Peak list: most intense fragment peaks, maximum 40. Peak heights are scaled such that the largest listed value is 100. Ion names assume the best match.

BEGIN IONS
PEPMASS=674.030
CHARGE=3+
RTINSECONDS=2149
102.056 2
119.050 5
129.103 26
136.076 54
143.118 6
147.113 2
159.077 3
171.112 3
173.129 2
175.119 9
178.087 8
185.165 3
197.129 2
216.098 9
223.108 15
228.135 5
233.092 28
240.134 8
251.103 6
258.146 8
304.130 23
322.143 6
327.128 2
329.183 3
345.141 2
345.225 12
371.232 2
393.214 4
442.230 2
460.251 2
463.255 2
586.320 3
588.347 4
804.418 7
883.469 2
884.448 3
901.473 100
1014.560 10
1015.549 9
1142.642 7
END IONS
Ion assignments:
  175.119 y1
  345.225 y3
  460.251 y4
  588.347 y5
  804.418 y7
  901.473 y8
  1014.560 y9
  1142.642 y10
  251.103 b2
  322.143 b3
  883.469 y8-H2O
  884.448 y8-NH3
  442.230 y8-H2O(2+)
  233.092 b2-H2O
  304.130 b3-H2O
  223.108 a2
  143.118 int AV-CO
  159.077 int SA
  171.112 int AV
  216.098 int NT
  228.135 int IN
  240.134 int EK-H2O
  258.146 int EK
  327.128 int NTE-H2O
  329.183 int INT
  345.141 int NTE
  371.232 int EKI
  102.056 E immonium
  136.076 Y immonium
Sequence: YSAVINTEKIPSEKDAVR (0.99)
Chemical formula: C88H146N24O30 | Monoisotopic mass: 2019.0637 Da | Share of listed intensity explained: 84% | Bond coverage: 10 of 17 | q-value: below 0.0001 | Observed mass: 2019.068 Da | Order not shown by the fragments: Y1-S2, V4-E8, S12-E13, A16-V17

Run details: Experimental condition: material: cell pellet. Peptides were generated by digestion with trypsin. Data acquired on Q Exactive.